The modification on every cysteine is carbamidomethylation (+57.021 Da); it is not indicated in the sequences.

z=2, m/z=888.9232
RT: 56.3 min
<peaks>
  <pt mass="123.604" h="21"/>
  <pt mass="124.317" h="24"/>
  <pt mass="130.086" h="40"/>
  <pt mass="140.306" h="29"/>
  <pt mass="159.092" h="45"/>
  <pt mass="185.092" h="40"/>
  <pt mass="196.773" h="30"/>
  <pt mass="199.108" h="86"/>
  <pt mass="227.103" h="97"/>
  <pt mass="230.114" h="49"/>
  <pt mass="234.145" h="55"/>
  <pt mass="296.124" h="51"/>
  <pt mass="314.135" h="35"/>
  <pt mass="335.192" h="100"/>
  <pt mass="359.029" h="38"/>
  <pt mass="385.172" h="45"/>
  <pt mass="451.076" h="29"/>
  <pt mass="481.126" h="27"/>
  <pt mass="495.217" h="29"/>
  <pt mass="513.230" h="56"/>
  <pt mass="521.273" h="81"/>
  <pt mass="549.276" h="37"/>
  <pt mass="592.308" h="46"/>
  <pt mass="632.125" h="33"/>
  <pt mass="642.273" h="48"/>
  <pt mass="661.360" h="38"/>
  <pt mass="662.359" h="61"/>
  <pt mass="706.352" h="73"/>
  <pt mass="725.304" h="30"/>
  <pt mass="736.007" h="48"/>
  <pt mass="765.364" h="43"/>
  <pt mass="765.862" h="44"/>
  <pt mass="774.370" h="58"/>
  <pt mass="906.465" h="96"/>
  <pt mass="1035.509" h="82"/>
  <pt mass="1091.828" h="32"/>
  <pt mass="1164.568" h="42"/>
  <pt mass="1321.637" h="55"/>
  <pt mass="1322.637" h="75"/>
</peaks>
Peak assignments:
mz,ion
234.145,y2
335.192,y3
521.273,y4
592.308,y5
706.352,y6
906.465,y8
1035.509,y9
1321.637,y12
774.370,y14^2+
230.114,b3
513.230,b6
130.086,y1-NH3
765.364,y14-H2O^2+
765.862,y14-NH3^2+
495.217,b6-H2O
725.304,b8-NH3
185.092,SP internal
199.108,PE-CO internal
227.103,PE internal
296.124,SPE-H2O internal
314.135,SPE internal
385.172,ASPE internal
642.273,PEGTQE internal
159.092,W immonium
1322.637,y12 iso1
First choice: AASPEGTQETVNAWTSK (very strong)
Mods: none | Monoisotopic mass: 1775.8326 Da | Source protein: Vigilin (hdlbpa, A0A8C4IMB9)

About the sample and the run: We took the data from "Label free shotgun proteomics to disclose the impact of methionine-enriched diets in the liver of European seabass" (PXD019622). Organism(s): Dicentrarchus labrax. Sample details: material: liver; time: 85 days of feeding. Digestion protease: trypsin. Measured on Q Exactive.